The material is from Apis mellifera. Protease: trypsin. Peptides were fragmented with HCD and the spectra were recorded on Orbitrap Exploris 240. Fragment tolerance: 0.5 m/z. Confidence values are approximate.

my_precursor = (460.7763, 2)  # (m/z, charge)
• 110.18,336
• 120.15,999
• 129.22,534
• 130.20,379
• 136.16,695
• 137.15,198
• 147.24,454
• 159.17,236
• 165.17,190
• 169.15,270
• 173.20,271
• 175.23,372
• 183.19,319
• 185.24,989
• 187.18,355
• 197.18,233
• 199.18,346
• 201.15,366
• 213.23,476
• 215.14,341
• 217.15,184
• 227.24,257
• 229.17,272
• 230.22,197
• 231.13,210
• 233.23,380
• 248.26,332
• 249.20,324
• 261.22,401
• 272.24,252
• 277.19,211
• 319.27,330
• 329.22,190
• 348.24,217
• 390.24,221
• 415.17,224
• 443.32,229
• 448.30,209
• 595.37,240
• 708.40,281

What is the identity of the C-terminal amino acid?
Lysine, symbol K.

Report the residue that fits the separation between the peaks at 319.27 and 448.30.
They sit 129.03 apart, and that matches glutamate (E) (residue mass 129.04).

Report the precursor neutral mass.
The calculation (m/z − 1.00728) × 2 returns 919.538 Da.

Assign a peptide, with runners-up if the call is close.
VLLFEATK
Assignment confidence: 99%
Other contenders: nothing close

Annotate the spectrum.
imm(F) (120.15), a2 (185.24), y1-18 (129.22), b2 (213.23), y1 (147.24), y2 (248.26), y3 (319.27), y6 (708.40), y5 (595.37), y2-17 (231.13), y4 (448.30)

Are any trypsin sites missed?
Missed sites: 0.